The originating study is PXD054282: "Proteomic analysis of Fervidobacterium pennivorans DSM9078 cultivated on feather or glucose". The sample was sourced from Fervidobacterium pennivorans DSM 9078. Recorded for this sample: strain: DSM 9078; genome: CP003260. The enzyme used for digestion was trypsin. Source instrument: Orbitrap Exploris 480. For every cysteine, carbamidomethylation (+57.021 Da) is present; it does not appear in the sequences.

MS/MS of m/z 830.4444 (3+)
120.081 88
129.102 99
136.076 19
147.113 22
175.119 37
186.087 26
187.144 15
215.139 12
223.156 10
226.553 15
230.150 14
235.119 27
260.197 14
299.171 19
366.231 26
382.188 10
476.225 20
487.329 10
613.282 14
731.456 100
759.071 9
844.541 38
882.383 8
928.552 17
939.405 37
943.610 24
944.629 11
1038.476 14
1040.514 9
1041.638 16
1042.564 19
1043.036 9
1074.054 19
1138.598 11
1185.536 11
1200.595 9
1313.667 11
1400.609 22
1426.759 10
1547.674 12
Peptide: ITKGEGTM[Oxidation]EDIEKLEQLAQVIK
Posterior probability: 0.90
Next best: n/a
PTMs: oxidation on M8; Molecular formula: C107H185N27O38S; Calculated mass: 2488.3095 Da; Mass error: +0.8 ppm; Protein match: NADH:ubiquinone oxidoreductase, NADH-binding (51 kD) subunit (Ferpe_1118, H9UCH6); Position in protein: 477-498; Species: Fervidobacterium pennivorans; Measured neutral mass: 2488.311 Da; Residues whose order the peaks leave open: I1-T2, G4-K13, E15-A18, Q19-V20
Peak identities: 129.102 y(1)-H2O, 147.113 y(1), 1074.054 y(19)++, 928.552 y(8), 1041.638 y(9), 187.144 a(2), 260.197 y(2), 215.139 b(2), 487.329 y(4), 759.071 y(20)+++
Likely interfering peptide: ANLIGEHTDYNDGFVLPFAIKR (3+, m/z 830.76): 175.119 y(1), 186.087 b(2), 299.171 b(3), 731.456 y(6), 844.541 y(7), 943.610 y(8), 1400.609 b(13), 1547.674 b(14)